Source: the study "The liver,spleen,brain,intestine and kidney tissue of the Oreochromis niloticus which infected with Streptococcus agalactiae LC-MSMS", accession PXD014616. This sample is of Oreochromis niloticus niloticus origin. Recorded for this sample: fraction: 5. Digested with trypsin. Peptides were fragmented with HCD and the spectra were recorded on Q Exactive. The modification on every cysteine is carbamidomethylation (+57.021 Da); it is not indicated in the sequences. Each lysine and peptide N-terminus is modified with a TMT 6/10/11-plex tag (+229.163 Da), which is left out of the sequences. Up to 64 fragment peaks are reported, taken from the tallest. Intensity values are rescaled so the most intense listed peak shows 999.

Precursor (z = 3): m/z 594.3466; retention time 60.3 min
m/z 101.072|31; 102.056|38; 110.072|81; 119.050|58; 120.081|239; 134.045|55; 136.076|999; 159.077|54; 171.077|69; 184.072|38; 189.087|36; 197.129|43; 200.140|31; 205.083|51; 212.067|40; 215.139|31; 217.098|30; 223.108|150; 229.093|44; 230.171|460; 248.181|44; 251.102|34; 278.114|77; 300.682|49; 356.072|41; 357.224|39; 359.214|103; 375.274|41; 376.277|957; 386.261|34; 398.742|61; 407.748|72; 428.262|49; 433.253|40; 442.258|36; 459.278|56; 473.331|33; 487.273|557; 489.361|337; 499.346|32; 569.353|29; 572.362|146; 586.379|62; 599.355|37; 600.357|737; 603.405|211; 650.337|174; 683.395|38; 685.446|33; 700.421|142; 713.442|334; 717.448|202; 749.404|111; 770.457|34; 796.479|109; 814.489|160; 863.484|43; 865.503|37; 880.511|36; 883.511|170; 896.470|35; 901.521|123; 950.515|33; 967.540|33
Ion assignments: y1 376.277, y2 489.361, y3 603.405, y4 717.448, y5 880.511, y6 967.540, b1 359.214, b2 487.273, b3 600.357, b4 713.442, b5 814.489, b6 901.521, y3-NH3 586.379, y4-NH3 700.421, y5-NH3 863.484, y6-NH3 950.515, b5-H2O 796.479, b6-H2O 883.511, a2 459.278, a3 572.362, a4 685.446, TS-H2O internal 171.077, TS internal 189.087, LT-H2O internal 197.129, LT internal 215.139, SY-CO internal 223.108, NN internal 229.093, SY internal 251.102, YN internal 278.114, imm(Q) 101.072, imm(E) 102.056, imm(Y) 136.076, tag ion 230.171
First choice: EQLLTSYNNLK
Confidence: high, 99%
Lower-ranked matches: none in contention
Modified residues: only the fixed ones
Elemental formula: C74[13C]8H135N17[15N]2O24
Precursor error: +2.4 ppm
Matched intensity: 79%
Backbone bonds with an ion: 10 of 10